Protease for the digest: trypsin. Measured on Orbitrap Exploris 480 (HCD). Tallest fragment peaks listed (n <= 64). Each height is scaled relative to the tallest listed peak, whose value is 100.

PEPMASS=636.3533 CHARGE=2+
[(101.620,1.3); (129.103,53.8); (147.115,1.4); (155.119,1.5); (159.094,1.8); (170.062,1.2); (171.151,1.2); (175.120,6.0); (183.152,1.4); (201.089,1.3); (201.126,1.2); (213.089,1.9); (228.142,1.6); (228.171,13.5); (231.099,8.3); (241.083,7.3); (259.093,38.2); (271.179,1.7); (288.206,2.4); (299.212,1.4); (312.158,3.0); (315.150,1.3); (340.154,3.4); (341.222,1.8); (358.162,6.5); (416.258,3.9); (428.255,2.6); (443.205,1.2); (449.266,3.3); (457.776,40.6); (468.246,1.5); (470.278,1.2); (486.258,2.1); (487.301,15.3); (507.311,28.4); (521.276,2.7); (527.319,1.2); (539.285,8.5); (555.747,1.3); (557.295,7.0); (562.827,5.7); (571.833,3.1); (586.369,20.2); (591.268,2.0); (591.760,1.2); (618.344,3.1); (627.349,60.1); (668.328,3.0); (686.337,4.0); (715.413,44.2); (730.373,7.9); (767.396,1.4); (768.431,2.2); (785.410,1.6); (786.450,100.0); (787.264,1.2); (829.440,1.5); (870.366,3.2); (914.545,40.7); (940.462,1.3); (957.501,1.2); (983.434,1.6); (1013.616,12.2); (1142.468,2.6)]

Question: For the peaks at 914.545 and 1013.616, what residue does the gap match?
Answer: The peaks are 99.071 apart, matching valine (V) with residue mass 99.068.

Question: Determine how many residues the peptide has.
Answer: Peptide length = 11 residues.

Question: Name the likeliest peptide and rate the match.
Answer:
1) EEVKAEVAQLR, 0.99

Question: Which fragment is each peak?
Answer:
786.450	y7+
627.349	prec-H2O++
715.413	y6+
914.545	y8+
457.776	y8++
259.093	b2+
507.311	y9++
586.369	y5+
487.301	y4+
228.171	int VK
1013.616	y9+
539.285	b5-H2O+
231.099	a2+
241.083	b2-H2O+
557.295	b5+
358.162	b3+
175.120	y1+
562.827	y10-H2O++
686.337	b6+
340.154	b3-H2O+
449.266	y8-NH3++
571.833	y10++
668.328	b6-H2O+
428.255	int EVKA
288.206	y2+
486.258	b4+
271.179	y2-NH3+
785.410	b7+
468.246	b4-H2O+
767.396	b7-H2O+
201.089	int AE
470.278	y4-NH3+

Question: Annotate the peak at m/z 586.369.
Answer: m/z 586.369 is assigned as y5+, that is, the last 5 residues (VAQLR), charge 1+.